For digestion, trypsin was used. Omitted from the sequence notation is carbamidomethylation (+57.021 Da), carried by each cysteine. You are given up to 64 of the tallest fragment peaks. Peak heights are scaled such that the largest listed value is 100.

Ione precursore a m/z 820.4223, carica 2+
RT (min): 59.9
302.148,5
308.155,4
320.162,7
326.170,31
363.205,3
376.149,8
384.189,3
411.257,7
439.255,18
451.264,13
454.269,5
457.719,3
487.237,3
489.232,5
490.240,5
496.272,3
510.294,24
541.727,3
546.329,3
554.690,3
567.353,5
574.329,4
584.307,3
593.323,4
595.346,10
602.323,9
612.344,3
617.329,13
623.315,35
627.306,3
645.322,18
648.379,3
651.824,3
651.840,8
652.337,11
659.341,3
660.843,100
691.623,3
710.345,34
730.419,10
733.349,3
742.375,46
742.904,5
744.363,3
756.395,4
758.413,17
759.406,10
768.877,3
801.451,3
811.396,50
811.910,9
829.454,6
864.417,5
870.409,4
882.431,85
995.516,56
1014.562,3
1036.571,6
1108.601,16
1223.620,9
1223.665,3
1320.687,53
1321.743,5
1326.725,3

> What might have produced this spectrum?
GVYPDLLATSGDYLR
Certainty: 0.99

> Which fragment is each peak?
660.843 y_12 2+
882.431 y_8
995.516 y_9
1320.687 y_12
811.396 y_7
742.375 y_13 2+
623.315 y_5
710.345 y_6
326.170 PDL internal
510.294 PDLLA internal
645.322 b_6
439.255 PDLL internal
758.413 b_7
1108.601 y_10
451.264 y_3
617.329 a_6
652.337 y_12-NH3 2+
811.910 precursor-NH3 2+
1223.620 y_11
376.149 YPD internal
651.840 y_12-H2O 2+
320.162 b_3
829.454 b_8
489.232 YPDL internal
864.417 y_8-H2O
302.148 b_3-H2O
627.306 b_6-H2O
801.451 a_8

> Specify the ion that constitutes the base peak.
The peak at m/z 660.843 is assigned to y_12 2+, which represents the last 12 residues (PDLLATSGDYLR), charge 2+.

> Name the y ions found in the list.
y3, y5, y6, y7, y8, y9, y10, y11, y12 and y13.

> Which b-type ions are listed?
b3, b6, b7 and b8.